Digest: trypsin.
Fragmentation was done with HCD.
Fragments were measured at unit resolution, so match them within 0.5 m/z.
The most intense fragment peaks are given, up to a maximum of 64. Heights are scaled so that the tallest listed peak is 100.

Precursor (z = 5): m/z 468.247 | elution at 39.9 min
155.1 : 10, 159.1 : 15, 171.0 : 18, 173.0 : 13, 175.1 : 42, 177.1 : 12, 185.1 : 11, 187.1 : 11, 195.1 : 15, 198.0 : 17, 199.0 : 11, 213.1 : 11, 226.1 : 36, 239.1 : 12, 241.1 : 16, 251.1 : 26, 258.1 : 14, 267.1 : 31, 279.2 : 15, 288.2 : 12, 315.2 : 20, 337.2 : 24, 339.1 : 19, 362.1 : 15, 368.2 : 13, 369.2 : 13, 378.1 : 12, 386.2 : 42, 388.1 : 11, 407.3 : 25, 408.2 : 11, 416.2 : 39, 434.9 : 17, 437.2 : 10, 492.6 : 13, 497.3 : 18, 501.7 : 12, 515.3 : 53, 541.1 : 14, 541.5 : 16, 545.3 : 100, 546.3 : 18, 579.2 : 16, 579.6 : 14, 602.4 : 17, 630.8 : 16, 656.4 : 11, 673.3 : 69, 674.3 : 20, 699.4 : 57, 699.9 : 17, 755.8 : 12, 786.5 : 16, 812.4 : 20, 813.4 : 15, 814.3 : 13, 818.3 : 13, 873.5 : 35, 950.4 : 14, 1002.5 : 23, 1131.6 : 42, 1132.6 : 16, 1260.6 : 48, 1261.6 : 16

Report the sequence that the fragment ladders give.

Precursor record: m/z 468.247 | charge 5+ | neutral mass 2336.199 Da.

In the y series, reading runs from the C-terminus and begins at water plus a proton (19.018):
y1 175.1: +156.1 = R
y2 288.2: +113.1 = L/I
y3 416.2: +128.0 = K/Q
y4 545.3: +129.1 = E
y5 673.3: +128.0 = K/Q
y6 786.5: +113.2 = L/I
y7 873.5: +87.0 = S
y8 1002.5: +129.0 = E
y9 1131.6: +129.1 = E
y10 1260.6: +129.0 = E
MH+ exceeds the last y ion by 1076.6, corresponding to residues left unassigned

The b ions, taken from the N-terminus, build up from a proton (1.007):
b? 315.2: +314.2 = tentatively K/Q + W, order unknown
b? 386.2: +71.0 = A
b? 515.3: +129.1 = E
b? 602.4: +87.1 = S

b 602.4 plus y 1260.6 differs from the neutral mass plus two protons by 475.2 = residues left unassigned

The steps fix [314.2 Da]AES[475.2 Da]EEESL(K/Q)E(K/Q)LR, where a mass stands for residues that they leave open. L stands for leucine or isoleucine, which have the same mass.

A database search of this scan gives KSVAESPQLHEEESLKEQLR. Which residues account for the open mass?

314.2 = KSV (calculated 314.195)
475.2 = PQLH (calculated 475.254)
Total: 2336.197 Da calculated, 2336.199 Da from the precursor.

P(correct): 0.99
Ion assignments:
  545.3 y4
  673.3 y5
  699.4 b7 or y11^2
  515.3 b5
  1260.6 y10
  175.1 y1
  1131.6 y9
  386.2 b4
  416.2 y3
  873.5 y7
  337.2 y5^2
  1002.5 y8
  674.3 y5 13C
  315.2 b3
  546.3 y4 13C
  497.3 b5-18
  602.4 b6
  198.0 b2-18
  1132.6 y9 13C
  786.5 y6
  1261.6 y10 13C
  630.8 y10^2
  579.6 y14^3
  258.1 b5^2
  369.2 b4-17
  368.2 b4-18
  755.8 y12^2
  288.2 y2
  501.7 y8^2